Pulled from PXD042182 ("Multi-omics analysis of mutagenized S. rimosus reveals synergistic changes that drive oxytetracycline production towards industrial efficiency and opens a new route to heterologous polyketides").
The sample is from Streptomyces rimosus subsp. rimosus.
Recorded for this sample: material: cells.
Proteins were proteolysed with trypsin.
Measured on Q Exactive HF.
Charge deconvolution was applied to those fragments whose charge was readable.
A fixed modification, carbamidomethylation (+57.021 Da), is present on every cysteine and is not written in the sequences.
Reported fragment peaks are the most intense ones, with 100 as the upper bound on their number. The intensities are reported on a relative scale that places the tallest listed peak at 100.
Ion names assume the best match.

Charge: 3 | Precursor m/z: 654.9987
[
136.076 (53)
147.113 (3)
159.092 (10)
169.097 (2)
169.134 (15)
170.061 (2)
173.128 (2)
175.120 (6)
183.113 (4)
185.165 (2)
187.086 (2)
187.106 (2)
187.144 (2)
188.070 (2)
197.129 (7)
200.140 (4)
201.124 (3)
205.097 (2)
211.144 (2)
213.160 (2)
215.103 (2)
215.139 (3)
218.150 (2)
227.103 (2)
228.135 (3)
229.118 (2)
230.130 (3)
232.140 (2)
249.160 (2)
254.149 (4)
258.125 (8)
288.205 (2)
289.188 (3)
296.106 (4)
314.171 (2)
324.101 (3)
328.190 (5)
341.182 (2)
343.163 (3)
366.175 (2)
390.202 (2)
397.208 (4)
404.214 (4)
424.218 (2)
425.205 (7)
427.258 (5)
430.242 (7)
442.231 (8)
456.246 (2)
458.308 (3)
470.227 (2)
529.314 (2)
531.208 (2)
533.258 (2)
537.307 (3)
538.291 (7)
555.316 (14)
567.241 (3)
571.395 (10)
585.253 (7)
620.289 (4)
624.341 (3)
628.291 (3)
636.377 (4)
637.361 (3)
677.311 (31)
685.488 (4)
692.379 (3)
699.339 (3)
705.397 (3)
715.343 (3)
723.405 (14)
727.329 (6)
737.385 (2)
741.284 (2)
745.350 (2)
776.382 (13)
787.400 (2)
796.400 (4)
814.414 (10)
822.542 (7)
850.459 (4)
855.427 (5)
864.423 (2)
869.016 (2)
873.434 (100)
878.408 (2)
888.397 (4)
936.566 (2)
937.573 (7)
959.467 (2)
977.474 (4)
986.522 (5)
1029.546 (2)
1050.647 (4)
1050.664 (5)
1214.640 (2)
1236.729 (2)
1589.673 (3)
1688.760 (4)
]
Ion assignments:
* 147.113 = y1
* 218.150 = y2
* 289.188 = y3
* 404.214 = y4
* 533.258 = y5
* 620.289 = y6
* 677.311 = y7
* 776.382 = y8
* 873.434 = y9
* 986.522 = y10
* 228.135 = b2
* 343.163 = b3
* 442.231 = b4
* 555.316 = b5
* 814.414 = b7
* 977.474 = b8
* 201.124 = y2-NH3
* 258.125 = y5-H2O++
* 855.427 = y9-H2O
* 424.218 = b4-H2O
* 425.205 = b4-NH3
* 537.307 = b5-H2O
* 538.291 = b5-NH3
* 636.377 = b6-H2O
* 637.361 = b6-NH3
* 796.400 = b7-H2O
* 959.467 = b8-H2O
* 200.140 = a2
* 169.134 = internal PV-CO
* 185.165 = internal VL-CO
* 187.106 = internal VD-CO
* 197.129 = internal PV
* 211.144 = internal LP
* 213.160 = internal VL
* 215.103 = internal VD
* 254.149 = internal PVG
* 296.106 = internal CY-CO
* 314.171 = internal VDV
* 324.101 = internal CY
* 341.182 = internal PVGS
* 427.258 = internal VDVL
* 470.227 = internal PVGSE
* 585.253 = internal PVGSED
* 136.076 = Imm-Y
Possible sequences: {"QVDVLVCYLPVGSEDAAK": 0.99}
Mods: only the fixed ones
Mass error: -1.3 ppm
Explained intensity: 66%
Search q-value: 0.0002
Protein match: Inositol-3-phosphate synthase (ino1, A0ABY3Z214)
Protein's organism: Streptomyces rimosus
Neutral mass: 1961.974 Da